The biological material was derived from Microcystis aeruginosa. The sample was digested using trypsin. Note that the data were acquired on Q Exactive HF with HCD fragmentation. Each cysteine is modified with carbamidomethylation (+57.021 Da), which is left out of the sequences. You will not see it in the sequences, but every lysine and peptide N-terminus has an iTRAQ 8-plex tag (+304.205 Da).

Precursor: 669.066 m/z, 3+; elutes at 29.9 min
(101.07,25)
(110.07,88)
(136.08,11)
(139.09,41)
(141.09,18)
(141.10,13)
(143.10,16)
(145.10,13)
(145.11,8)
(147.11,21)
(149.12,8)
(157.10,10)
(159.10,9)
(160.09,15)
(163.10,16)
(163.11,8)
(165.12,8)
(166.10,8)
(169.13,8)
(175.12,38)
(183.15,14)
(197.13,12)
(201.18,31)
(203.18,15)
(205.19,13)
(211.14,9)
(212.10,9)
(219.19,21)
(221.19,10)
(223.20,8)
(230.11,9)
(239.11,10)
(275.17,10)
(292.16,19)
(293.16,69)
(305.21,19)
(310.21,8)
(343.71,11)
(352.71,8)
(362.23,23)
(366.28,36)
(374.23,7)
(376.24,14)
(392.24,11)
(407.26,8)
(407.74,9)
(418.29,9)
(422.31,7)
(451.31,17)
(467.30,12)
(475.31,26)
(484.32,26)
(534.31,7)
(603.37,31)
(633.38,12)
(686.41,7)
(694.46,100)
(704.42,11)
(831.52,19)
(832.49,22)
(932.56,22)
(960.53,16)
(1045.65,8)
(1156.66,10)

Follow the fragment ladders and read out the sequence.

A neutral mass of 2004.176 Da follows from the precursor at m/z 669.066 with charge 3+.

The y-ion series, read from the C-terminus, with a start of 19.018 (water plus a proton):
y1 175.12: +156.10 = R
y 484.32: +309.20 = a gap, left open
y 694.46: +210.14 = a gap consistent with L/I + P
y 831.52: +137.06 = H
y 932.56: +101.04 = T
y 1045.65: +113.09 = L/I
Remaining mass between the last y ion and MH+: 959.53 = a gap, left open

In the b series, reading runs from the N-terminus and begins at a proton (1.007):
b1 362.23: +361.22 = G with the terminal +304.21
b2 475.31: +113.08 = L/I
b3 603.37: +128.06 = Q
b4 704.42: +101.05 = T
b5 832.49: +128.07 = Q
b6 960.53: +128.04 = Q

Together the steps give GLQTQQLTH[210.14 Da][309.20 Da]R, with each open stretch written as its mass. L = Leu or Ile.

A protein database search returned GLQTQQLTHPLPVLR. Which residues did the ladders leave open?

- PL: calculated 210.137, observed 210.14
- PVL: calculated 309.205, observed 309.20
Its calculated mass is 2004.179 Da, and the precursor gives 2004.176.

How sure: confident
Labelled peaks: 175.12 y1, 484.32 y4, 694.46 y6, 831.52 y7, 932.56 y8, 1045.65 y9, 362.23 b1, 475.31 b2, 603.37 b3, 704.42 b4, 832.49 b5, 960.53 b6, 467.30 y4-NH3, 686.41 b4-H2O, 1156.66 b8-H2O, 310.21 LPV internal, 407.26 PLPV internal, 101.07 Q immonium, 110.07 H immonium, 305.21 cleaved tag